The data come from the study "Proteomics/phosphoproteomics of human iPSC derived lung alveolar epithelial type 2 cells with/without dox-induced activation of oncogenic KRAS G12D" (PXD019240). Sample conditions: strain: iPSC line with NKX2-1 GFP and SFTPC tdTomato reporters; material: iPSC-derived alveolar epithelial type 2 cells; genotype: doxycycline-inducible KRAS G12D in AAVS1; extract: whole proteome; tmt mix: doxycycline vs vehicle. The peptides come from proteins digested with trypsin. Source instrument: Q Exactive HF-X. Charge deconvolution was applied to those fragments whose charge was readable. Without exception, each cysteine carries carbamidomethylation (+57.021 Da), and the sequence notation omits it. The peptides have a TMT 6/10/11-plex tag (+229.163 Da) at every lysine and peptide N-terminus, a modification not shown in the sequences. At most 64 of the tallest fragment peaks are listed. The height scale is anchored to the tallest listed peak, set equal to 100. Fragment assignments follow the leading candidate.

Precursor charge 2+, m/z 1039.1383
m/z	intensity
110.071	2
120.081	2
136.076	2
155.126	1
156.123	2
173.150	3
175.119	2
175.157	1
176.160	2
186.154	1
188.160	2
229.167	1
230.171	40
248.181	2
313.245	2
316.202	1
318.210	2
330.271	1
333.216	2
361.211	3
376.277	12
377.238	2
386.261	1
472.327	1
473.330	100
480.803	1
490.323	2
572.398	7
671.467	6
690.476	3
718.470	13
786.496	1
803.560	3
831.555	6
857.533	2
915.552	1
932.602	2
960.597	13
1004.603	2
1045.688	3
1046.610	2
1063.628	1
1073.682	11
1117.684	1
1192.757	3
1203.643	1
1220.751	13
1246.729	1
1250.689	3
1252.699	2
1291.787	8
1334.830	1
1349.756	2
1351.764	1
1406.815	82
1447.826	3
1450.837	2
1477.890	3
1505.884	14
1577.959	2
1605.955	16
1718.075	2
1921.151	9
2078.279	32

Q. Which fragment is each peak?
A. 120.081 imm. F | 230.171 tag ion | 333.216 a1 | 361.211 b1 | 376.277 y1 | 473.330 y2 | 572.398 y3 | 671.467 y4 | 690.476 a2 | 718.470 b2 | 786.496 y5 | 803.560 a3 | 831.555 b3 | 857.533 y6 | 932.602 a4 | 960.597 b4 | 1004.603 y7 | 1045.688 a5 | 1073.682 b5 | 1117.684 y8 | 1192.757 a6 | 1220.751 b6 | 1246.729 y9 | 1291.787 b7 | 1406.815 b8 | 1477.890 a9 | 1505.884 b9

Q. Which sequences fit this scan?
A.
#1 MKIELFADVVPK - 99%

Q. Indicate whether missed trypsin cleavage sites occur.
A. No cut occurred after K2, so the count is 1.

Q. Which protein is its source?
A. Peptidyl-prolyl cis-trans isomerase H (PPIH, O43447), residues 27 to 38.

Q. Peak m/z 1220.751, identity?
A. m/z 1220.751 is b6: the first 6 residues (MKIELF), charge 1+.